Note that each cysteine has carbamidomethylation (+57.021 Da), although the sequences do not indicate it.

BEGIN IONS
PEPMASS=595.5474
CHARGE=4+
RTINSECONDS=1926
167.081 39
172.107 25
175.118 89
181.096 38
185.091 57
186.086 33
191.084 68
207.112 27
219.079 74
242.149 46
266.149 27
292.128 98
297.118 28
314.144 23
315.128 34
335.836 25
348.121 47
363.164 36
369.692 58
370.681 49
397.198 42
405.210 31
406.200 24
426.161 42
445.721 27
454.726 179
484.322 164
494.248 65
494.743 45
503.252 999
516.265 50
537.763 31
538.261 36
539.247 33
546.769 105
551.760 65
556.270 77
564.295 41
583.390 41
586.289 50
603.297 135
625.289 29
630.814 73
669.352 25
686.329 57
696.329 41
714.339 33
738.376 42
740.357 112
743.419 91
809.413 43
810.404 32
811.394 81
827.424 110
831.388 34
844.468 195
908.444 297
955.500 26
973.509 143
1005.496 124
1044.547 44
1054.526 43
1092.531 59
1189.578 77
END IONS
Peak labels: {"y9^2+": 503.252, "y8": 908.444, "y8^2+": 454.726, "y5": 603.297, "y9": 1005.496, "y6": 740.357, "b8": 827.424, "y10^2+": 546.769, "int(YQ)": 292.128, "y1": 175.118, "y7": 811.394, "b11": 1189.578, "b5": 556.270, "y12^2+": 630.814, "y9-H2O^2+": 494.248, "y10": 1092.531, "int(PS)": 185.091, "y13-NH3^2+": 686.329, "y4": 516.265, "y11-H2O^2+": 586.289, "y6^2+": 370.681, "b2": 242.149, "y9-NH3^2+": 494.743, "b8-H2O": 809.413, "b7-H2O": 738.376, "y11^3+": 397.198, "int(PS-H2O)": 167.081, "b5-H2O": 538.261, "int(AYQ)": 363.164, "int(GQE)": 315.128, "b5-NH3": 539.247, "int(QG)": 186.086, "y10-H2O^2+": 537.763, "int(GQE-H2O)": 297.118, "y8-H2O^2+": 445.721, "int(PPA)": 266.149, "b6": 669.352, "y9^3+": 335.836, "y7^2+": 406.200, "int(QGQ)": 314.144}
Candidate: IQGQELSAYQAPSPPAHSGFHR selected as M+1, highly likely, 90%
Mods: none | Molecular formula: C105H156N32O32 | Theoretical neutral mass: 2377.1563 Da | Protein match: Phosphatidylethanolamine-binding protein 4 (PEBP4, Q96S96) | Residues: 128-149

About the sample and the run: Sample from Homo sapiens. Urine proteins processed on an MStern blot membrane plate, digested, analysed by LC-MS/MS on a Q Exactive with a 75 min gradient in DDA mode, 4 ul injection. Sample conditions: material: urine; method: MStern blot, Q Exactive, 75 min gradient, DDA. Protease for the digest: trypsin. Precursors were fragmented using HCD.